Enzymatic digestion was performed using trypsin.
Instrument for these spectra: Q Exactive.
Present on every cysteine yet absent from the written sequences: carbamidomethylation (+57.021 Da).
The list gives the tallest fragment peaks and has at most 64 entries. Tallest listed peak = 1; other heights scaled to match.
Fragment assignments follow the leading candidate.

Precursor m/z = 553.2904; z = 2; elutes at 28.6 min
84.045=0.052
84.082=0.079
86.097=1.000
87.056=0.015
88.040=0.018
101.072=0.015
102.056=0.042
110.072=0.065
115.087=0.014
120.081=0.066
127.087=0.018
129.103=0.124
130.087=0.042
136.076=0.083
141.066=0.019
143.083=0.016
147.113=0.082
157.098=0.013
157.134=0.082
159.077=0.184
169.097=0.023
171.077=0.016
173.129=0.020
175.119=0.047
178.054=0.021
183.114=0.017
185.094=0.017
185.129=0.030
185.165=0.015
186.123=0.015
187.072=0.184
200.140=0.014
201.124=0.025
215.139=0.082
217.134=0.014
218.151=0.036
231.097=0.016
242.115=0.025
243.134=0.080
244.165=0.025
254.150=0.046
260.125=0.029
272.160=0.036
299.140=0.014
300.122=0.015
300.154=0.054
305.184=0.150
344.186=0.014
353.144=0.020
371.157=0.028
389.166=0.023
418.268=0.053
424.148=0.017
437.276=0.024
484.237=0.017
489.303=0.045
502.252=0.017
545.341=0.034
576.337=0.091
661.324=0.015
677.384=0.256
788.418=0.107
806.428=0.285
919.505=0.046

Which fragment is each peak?
y1: 147.11
y2: 218.15
y3: 305.18
y4: 418.27
y5: 489.30
y6: 576.34
y7: 677.38
y8: 806.43
y9: 919.51
b2: 187.07
b3: 300.15
y1-H2O: 129.10
y1-NH3: 130.09
y2-H2O: 200.14
y2-NH3: 201.12
y8-H2O: 788.42
a1: 88.04
a2: 159.08
a3: 272.16
int AI-CO: 157.13
int AI: 185.13
int IE-CO: 215.14
int ET: 231.10
int TSA-H2O: 242.12
int IE: 243.13
int TSA: 260.13
int ETSA: 389.17
imm E-H2O: 84.05
imm K-NH3: 84.08
imm L/I: 86.10
imm E: 102.06

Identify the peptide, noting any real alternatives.
DAIETSALSAK (confidence 0.99)